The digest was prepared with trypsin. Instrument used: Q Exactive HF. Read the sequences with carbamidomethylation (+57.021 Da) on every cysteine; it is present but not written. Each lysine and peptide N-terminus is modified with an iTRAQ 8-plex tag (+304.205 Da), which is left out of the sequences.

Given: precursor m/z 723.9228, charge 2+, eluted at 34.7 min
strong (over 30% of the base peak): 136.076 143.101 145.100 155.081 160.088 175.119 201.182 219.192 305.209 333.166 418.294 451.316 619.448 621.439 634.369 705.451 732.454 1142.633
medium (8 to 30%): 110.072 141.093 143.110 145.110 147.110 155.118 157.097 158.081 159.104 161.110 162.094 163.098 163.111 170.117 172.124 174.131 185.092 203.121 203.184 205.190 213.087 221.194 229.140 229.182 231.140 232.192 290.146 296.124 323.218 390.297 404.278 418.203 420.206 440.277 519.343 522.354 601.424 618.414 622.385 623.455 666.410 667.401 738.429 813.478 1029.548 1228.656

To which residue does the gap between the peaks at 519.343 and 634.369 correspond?
Spacing 115.026 -> aspartate (D), residue mass 115.027.

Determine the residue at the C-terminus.
Lysine, K.

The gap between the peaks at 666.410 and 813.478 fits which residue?
A residue mass of 147.068, that of phenylalanine (F), matches the observed gap of 147.068.

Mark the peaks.
451.316: y_1
522.354: y_2
666.410: y_4
813.478: y_5
1029.548: y_7
418.294: b_1
519.343: b_2
634.369: b_3
390.297: a_1
305.209: intact tag

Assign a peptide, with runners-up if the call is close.
ITDFGSAK
Posterior probability: 0.99

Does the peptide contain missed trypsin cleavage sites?
There are none.

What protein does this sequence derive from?
non-specific serine/threonine protein kinase (C7M84_023634, A0A3R7MJ93), residues 197 to 204.